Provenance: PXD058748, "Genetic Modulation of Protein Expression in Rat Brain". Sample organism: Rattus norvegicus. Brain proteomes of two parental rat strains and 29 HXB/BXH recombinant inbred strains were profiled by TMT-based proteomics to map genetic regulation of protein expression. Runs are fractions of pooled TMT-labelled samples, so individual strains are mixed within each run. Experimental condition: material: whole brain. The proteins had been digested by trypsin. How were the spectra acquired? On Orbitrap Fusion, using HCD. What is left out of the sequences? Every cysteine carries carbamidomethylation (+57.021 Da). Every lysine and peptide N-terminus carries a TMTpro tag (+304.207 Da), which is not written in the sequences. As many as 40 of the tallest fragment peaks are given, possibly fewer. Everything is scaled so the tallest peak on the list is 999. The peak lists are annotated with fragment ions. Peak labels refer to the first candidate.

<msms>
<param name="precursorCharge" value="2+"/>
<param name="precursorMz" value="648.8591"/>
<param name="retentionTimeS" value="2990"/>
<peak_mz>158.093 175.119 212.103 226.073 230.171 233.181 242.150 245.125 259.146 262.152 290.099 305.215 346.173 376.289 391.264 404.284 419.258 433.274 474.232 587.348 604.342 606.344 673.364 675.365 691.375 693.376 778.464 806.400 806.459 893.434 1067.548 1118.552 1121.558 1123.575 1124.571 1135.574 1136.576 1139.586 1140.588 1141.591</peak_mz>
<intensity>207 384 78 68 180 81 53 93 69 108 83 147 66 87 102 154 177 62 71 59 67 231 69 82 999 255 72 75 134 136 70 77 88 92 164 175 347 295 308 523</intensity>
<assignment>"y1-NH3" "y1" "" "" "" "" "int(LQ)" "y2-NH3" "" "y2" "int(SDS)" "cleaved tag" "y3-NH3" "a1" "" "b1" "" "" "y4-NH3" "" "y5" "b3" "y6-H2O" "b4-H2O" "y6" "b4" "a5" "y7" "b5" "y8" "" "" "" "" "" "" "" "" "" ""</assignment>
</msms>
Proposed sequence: VSDSLQTSR
Estimated confidence: 0.99
Formula: C47[13C]7H94N14[15N]2O20 | Monoisotopic mass: 1295.7006 Da | Share of listed intensity explained: 54% | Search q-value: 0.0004 | Observed mass: 1295.704 Da | Residues whose order the peaks leave open: Q6-T7